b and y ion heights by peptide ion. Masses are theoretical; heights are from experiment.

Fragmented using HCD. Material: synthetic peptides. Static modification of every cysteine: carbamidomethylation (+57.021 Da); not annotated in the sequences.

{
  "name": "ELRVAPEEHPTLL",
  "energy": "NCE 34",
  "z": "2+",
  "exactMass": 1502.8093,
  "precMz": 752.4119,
  "mz": [132.102, 243.134, 245.186, 333.700, 346.234, 399.235, 443.286, 462.743, 498.303, 531.272, 569.341, 579.799, 630.323, 666.393, 686.865, 687.891, 795.436, 924.479, 935.483, 1006.520, 1061.537],
  "h": [10, 20, 150, 10, 40, 90, 310, 30, 30, 560, 130, 80, 210, 40, 60, 20, 320, 1000, 30, 10, 710],
  "label": ["y1", "b2", "y2", "b6^2+", "y3", "b3", "y4", "b8^2+", "b4", "b9^2+", "b5", "b10^2+", "b11^2+", "b6", "b12^2+", "y12^2+", "b7", "b8", "y8", "y9", "b9"]
}

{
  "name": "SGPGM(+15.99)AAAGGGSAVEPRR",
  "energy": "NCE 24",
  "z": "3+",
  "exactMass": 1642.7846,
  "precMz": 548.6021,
  "mz": [214.640, 299.135, 446.170, 493.262, 517.208, 528.781, 564.299, 588.245, 599.818, 673.336, 701.846, 750.373],
  "h": [80, 80, 120, 240, 80, 320, 640, 40, 1000, 320, 400, 160],
  "label": ["y3^2+", "b4", "b5", "y10^2+", "b6", "y11^2+", "y12^2+", "b7", "y13^2+", "y14^2+", "y15^2+", "y16^2+"]
}

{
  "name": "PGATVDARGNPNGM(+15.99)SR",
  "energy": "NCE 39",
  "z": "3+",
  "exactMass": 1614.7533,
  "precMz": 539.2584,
  "mz": [155.081, 175.119, 226.119, 262.151, 327.166, 339.155, 466.208, 538.257, 541.262, 580.251, 595.770, 645.304, 677.304, 695.828, 731.347, 759.858, 848.368, 939.464],
  "h": [1000, 269, 423, 154, 115, 38, 38, 808, 77, 38, 192, 77, 154, 231, 231, 731, 77, 77],
  "label": ["b2", "y1", "b3", "y2", "b4", "y6^2+", "y4", "y10^2+", "b6", "y5", "y11^2+", "y12^2+", "y6", "y13^2+", "y14^2+", "y15^2+", "y8", "b10"]
}

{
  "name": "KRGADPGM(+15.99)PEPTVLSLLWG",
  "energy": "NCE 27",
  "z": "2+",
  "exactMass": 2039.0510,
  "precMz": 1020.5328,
  "mz": [262.119, 375.203, 413.262, 528.289, 575.319, 676.835, 733.377, 776.893, 829.398, 833.435, 889.977, 926.451, 983.017, 985.572, 1055.494, 1211.667, 1352.663, 1465.747, 1512.777],
  "h": [80, 40, 10, 510, 10, 30, 100, 170, 80, 470, 1000, 20, 430, 20, 60, 20, 20, 20, 40],
  "label": ["y2", "y3", "b4", "b5", "y5", "b13^2+", "b14^2+", "b15^2+", "b8", "b16^2+", "b17^2+", "b9", "b18^2+", "y9", "b10", "y11", "b13", "b14", "y14"]
}

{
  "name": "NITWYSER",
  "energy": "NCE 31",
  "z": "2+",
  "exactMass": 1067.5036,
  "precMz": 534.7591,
  "mz": [175.119, 228.134, 329.182, 391.194, 554.257, 740.336, 841.384],
  "h": [60, 150, 50, 60, 220, 300, 1000],
  "label": ["y1", "b2", "b3", "y3", "y4", "y5", "y6"]
}

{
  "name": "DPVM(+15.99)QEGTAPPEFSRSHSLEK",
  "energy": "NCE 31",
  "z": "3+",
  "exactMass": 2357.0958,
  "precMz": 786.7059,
  "mz": [147.113, 213.087, 276.155, 312.155, 389.239, 459.191, 476.271, 545.786, 587.249, 658.833, 707.360, 716.292, 742.878, 793.402, 821.913, 886.434, 945.398, 950.463, 1023.981, 1041.981, 1073.515, 1316.659, 1413.712],
  "h": [100, 300, 70, 320, 50, 230, 50, 50, 100, 130, 1000, 90, 220, 60, 500, 380, 60, 360, 320, 40, 90, 120, 230],
  "label": ["y1", "b2", "y2", "b3", "y3", "b4", "y4", "y9^2+", "b5", "y11^2+", "y12^2+", "b6", "y13^2+", "y14^2+", "y15^2+", "y16^2+", "b9", "y17^2+", "y18^2+", "b19^2+", "y19^2+", "y11", "y12"]
}

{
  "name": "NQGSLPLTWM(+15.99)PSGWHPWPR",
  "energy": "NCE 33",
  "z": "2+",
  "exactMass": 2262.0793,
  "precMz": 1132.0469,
  "mz": [175.119, 243.109, 272.172, 300.130, 387.162, 458.251, 500.246, 555.304, 692.363, 777.359, 878.442, 882.427, 935.464, 938.969, 997.510, 1022.495, 1119.548, 1266.584, 1452.663, 1553.711, 1763.848],
  "h": [70, 450, 250, 140, 310, 30, 70, 900, 330, 70, 40, 470, 90, 70, 30, 30, 1000, 200, 120, 80, 80],
  "label": ["y1", "b2", "y2", "b3", "b4", "y3", "b5", "y4", "y5", "y12^2+", "y6", "y14^2+", "y7", "y15^2+", "b9", "y8", "y9", "y10", "y11", "y12", "y14"]
}